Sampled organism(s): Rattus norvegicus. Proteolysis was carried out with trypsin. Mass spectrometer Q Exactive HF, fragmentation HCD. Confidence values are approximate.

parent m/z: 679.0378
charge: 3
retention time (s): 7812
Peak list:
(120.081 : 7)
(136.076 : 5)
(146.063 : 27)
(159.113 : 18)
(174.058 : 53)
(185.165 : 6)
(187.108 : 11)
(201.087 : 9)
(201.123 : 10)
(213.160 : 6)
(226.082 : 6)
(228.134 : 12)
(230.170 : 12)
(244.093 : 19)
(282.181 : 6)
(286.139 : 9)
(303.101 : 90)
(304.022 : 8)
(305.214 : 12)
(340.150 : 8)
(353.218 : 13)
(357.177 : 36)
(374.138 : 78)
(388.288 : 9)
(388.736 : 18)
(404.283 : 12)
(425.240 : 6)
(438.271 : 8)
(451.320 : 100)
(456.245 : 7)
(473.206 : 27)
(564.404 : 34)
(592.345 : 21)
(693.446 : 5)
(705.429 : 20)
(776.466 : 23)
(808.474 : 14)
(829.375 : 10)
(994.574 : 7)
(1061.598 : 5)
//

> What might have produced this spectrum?
(+42.01)-MEAVLNELVSVEDLK(+304.21) (prob. 98%)

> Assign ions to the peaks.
{"146.063": "a1", "159.113": "int(VS-CO)", "174.058": "b1", "185.165": "int(VL-CO)", "187.108": "int(VS)", "201.087": "int(EA)", "213.160": "int(VL)", "226.082": "int(NE-H2O)", "228.134": "int(LN)", "244.093": "int(NE)", "303.101": "b2", "305.214": "whole tag", "357.177": "int(LNE)", "374.138": "b3", "451.320": "y1", "456.245": "int(VLNE)", "473.206": "b4", "564.404": "y2", "808.474": "y4", "829.375": "b7", "994.574": "y6"}

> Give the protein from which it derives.
Mitochondrial fission 1 protein (Fis1, P84817), residues 1 to 15.

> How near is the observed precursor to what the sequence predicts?
The error is +1.8 ppm relative to the theoretical m/z of 679.0366.